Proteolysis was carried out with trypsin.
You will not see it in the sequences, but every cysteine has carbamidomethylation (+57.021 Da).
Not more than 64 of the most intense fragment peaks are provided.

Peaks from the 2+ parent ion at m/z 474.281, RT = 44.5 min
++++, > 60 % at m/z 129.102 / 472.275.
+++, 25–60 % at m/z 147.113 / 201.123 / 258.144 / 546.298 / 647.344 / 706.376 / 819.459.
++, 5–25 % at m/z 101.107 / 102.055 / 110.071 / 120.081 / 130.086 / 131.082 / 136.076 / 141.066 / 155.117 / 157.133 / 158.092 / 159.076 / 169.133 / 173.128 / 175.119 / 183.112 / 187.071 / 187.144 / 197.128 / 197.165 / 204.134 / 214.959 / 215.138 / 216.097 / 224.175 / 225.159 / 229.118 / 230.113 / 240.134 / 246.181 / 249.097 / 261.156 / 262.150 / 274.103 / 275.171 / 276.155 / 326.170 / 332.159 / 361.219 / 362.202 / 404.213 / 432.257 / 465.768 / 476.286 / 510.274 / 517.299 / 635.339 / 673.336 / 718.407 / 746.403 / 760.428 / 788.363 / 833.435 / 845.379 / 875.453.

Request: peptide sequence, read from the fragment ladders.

From precursor m/z 474.281 and charge 2+, the neutral mass comes to 946.547 Da.

Starting from water plus a proton (19.018), the y series reads from the C-terminus:
y1 147.113: +128.095 = K
y2 276.155: +129.042 = E
y4 472.275: +196.120 = possibly P + V (order not shown)
y5 635.339: +163.064 = Y
y6 706.376: +71.037 = A
y7 819.459: +113.083 = L/I
Subtract the last y ion from the whole peptide (MH+): 128.10 = K

So far the sequence reads KLAY(196.120 Da)EK, with masses in place of the unread parts. L is written for L/I.

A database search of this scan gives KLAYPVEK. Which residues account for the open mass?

196.120: PV, 196.121 by calculation
Calculated mass 946.549 Da; observed 946.547 Da.

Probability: 0.99
Peak assignments:
a1	101.107
Imm-E	102.055
y1-H2O	129.102
y1-NH3	130.086
Imm-Y	136.076
y1	147.113
b2-H2O	224.175
b2-NH3	225.159
y2-H2O	258.144
y2	276.155
internal-PVE	326.170
internal-AYP	332.159
precursor-NH3^2+	465.768
y4	472.275
b4	476.286
y5	635.339
y6	706.376
y7	819.459